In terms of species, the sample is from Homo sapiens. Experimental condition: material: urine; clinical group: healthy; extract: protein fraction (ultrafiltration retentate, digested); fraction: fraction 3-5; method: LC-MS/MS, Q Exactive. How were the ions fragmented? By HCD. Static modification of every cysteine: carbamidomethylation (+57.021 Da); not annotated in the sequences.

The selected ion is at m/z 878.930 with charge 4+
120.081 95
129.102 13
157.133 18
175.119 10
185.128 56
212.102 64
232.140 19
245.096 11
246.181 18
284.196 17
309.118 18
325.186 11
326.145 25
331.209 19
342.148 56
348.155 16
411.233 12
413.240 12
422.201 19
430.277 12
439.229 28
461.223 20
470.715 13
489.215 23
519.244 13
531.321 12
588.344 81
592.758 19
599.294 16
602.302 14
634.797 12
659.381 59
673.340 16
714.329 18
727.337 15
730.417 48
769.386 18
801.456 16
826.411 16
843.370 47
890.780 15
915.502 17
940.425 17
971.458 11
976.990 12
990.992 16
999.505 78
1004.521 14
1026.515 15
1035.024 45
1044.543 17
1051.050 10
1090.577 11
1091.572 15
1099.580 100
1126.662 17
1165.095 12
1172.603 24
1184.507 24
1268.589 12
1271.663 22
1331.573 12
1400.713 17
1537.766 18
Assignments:
175.12	y1
232.14	y2
331.21	y3
430.28	y4
531.32	y5
588.34	y6
659.38	y7
730.42	y8
801.46	y9
915.50	y10
1044.54	y11
1172.60	y12
1271.66	y13
1400.71	y14
1537.77	y15
769.39	y15^2
999.51	y19^2
1035.02	y20^2
1091.57	y21^2
1165.10	y22^2
1184.51	b11
1331.57	b12
1026.52	y11-H2O
990.99	y19-NH3^2
157.13	internal-LA-CO
185.13	internal-LA
348.16	internal-PSY
727.34	internal-PSYIHE
120.08	immonium F
Peptide: ISVEDADEPPMFLAPSYIHEVQENAAAGTVVGR
Reliability: very high, 99%
Formula: C154H238N40O52S | Explained intensity: 52% | Organism: Homo sapiens | Measured neutral mass: 3511.691 Da